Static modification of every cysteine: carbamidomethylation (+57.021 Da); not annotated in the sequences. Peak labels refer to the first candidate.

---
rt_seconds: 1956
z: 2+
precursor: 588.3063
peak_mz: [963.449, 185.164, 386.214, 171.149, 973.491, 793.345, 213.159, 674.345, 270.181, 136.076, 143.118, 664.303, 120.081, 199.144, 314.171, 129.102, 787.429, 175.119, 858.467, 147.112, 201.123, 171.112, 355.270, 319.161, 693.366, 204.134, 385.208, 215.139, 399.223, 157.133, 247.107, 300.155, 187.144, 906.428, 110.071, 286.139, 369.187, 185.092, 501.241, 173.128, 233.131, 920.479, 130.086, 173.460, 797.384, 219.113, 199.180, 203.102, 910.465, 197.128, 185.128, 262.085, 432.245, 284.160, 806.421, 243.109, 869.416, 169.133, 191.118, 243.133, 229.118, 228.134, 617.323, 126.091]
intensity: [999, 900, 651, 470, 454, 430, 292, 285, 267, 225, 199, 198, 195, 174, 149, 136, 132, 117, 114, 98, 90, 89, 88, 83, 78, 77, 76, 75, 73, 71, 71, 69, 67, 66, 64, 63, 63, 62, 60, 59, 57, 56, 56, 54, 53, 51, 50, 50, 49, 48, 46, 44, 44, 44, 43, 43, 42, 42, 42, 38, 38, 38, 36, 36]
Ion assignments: 175.119: y1 | 386.214: y3 | 501.241: y4 | 664.303: y5 | 793.345: y6 | 906.428: y7 | 963.449: y8 | 213.159: b2 | 270.181: b3 | 369.187: y3-NH3 | 185.164: a2 | 143.118: IG-CO internal | 171.112: IG internal | 215.139: IE-CO internal | 243.133: IE internal | 300.155: GIE internal | 136.076: Imm-Y
Ranking:
* VIGIEYDPNR [99%]
PTMs: none; Chemical formula: C52H82N14O17; Calculated monoisotopic mass: 1174.5982 Da; Matched intensity: 52%; Bonds covered: 7 of 9; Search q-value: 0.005; Precursor neutral mass: 1174.598 Da; Order taken from the database: V1-I2, P8-N9

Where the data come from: Protease: trypsin. Fragmentation by HCD; spectra measured on Orbitrap Fusion.